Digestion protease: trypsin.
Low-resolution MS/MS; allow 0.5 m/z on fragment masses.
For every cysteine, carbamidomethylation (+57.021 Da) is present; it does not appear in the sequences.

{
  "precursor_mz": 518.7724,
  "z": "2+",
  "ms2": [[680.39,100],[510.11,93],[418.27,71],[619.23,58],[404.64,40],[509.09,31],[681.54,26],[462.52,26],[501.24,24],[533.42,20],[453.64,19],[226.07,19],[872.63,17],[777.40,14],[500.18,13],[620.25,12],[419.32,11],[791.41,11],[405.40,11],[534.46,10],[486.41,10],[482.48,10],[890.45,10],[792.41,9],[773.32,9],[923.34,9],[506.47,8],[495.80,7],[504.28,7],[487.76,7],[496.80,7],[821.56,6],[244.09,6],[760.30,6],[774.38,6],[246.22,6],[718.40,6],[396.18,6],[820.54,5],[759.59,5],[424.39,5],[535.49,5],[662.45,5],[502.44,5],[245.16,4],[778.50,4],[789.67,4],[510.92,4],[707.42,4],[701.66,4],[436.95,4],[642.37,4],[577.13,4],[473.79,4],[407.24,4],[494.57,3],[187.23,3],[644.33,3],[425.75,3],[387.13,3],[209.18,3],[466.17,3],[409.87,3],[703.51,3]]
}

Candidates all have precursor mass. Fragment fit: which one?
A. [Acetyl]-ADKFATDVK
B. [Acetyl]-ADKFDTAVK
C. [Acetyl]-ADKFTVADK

Result: B, [Acetyl]-ADKFDTAVK. b and y ions that find a matching peak: 10 for A, 13 for B and 7 for C.

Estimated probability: 99%
Matched peaks:
* 680.39 = y6+
* 510.11 = parent-H2O++
* 418.27 = y4+
* 619.23 = b5+
* 404.64 = y7++
* 681.54 = y6+ iso1
* 462.52 = y8++
* 533.42 = y5+
* 620.25 = b5+ iso1
* 419.32 = y4+ iso1
* 791.41 = b7+
* 890.45 = b8+
* 773.32 = b7-H2O+
* 504.28 = b4+
* 246.22 = y2+
* 662.45 = y6-H2O+